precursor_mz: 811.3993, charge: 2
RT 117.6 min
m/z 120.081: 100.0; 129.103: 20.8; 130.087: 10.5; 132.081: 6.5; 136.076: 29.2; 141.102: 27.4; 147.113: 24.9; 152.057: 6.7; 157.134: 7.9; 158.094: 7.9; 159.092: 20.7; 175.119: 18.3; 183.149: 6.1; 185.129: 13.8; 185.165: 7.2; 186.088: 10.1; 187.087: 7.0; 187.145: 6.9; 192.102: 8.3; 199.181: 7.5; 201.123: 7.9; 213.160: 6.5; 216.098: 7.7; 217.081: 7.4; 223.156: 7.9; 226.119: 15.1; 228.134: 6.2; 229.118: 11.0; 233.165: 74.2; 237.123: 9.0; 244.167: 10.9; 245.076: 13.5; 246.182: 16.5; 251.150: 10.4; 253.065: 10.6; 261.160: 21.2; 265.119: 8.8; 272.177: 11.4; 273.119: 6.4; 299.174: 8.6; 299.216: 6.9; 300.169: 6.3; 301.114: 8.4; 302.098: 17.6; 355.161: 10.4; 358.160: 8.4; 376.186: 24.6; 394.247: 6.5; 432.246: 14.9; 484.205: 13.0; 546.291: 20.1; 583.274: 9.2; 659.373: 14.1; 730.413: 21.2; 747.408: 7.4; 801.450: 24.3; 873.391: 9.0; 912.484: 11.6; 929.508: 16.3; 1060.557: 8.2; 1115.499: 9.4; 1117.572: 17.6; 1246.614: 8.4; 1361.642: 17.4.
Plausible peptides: {"FLDEGMQAALNGEVK": "99%"}
Modified residues: none; Chemical formula: C70H112N18O24S; Calculated mass: 1620.7818 Da; Precursor mass error: +1.4 ppm; Backbone bonds with an ion: 12 of 14; From protein: MItoGuArdin homolog (miga-1, Q21096); Position in protein: 242-256; Order not fixed by the main ion series: F1-L2, G12-E13
Labelled peaks:
147.113 y1
246.182 y2
432.246 y4
546.291 y5
659.373 y6
730.413 y7
801.450 y8
929.508 y9
1060.557 y10
1117.572 y11
1246.614 y12
1361.642 y13
261.160 b2
376.186 b3
129.103 y1-H2O
130.087 y1-NH3
912.484 y9-NH3
233.165 a2
157.134 AL-CO internal
185.129 AL internal
201.123 LD-CO internal
217.081 DE-CO internal
228.134 LN internal
229.118 LD internal
245.076 DE internal
299.174 ALN internal
301.114 NGE internal
302.098 DEG internal
358.160 LDE internal
120.081 imm. F

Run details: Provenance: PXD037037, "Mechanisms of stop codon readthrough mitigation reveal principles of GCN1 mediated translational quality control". Species in the dataset: Caenorhabditis elegans and Homo sapiens. Digest: trypsin. Run on Q Exactive HF, fragmented with HCD.